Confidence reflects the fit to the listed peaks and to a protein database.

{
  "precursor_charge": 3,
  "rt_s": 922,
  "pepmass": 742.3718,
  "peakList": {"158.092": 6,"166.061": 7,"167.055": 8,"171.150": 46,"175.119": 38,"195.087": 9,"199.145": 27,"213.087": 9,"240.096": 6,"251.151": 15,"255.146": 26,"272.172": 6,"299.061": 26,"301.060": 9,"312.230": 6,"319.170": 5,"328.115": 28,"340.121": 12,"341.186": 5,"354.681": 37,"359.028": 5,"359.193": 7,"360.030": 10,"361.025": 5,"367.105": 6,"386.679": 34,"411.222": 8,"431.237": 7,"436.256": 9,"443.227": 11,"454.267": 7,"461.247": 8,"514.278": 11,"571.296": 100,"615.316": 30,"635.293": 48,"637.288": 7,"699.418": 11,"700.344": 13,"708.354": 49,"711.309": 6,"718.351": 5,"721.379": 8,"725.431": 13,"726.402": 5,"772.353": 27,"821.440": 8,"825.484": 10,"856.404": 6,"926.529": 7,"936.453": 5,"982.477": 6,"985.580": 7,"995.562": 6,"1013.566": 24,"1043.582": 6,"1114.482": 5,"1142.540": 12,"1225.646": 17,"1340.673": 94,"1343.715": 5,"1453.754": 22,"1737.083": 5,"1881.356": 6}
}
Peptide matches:
  VVLVREETSPDDIHGM(ox)NAAR (0.99)
Modifications: oxidation on M16 | Molecular formula: C92H153N29O33S | Precursor error: +1.3 ppm | Intensity explained: 68% | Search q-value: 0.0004 | Species: Nitrospira moscoviensis | Precursor neutral mass: 2224.094 Da
Marked peaks:
158.09 y1-NH3
171.15 a2
175.12 y1
195.09 HG internal
199.15 b2
213.09 PD internal
251.15 IH internal
312.23 b3
328.12 PDD internal
354.68 y7-CH4SO(2+)
386.68 y7(2+)
411.22 y8-CH4SO(2+)
431.24 y4
443.23 y8(2+)
514.28 y5-CH4SO
571.30 y6-CH4SO
635.29 y6
708.35 y7-CH4SO
772.35 y7
821.44 y8-CH4SO
825.48 b7
926.53 b8
995.56 b9-H2O
1013.57 b9
1225.65 b11
1340.67 b12
1453.75 b13

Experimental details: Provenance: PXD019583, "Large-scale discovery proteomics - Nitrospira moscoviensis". The specimen is from Nitrospira moscoviensis. Enzymatic digestion was performed using trypsin. The instrument in this experiment was Q Exactive.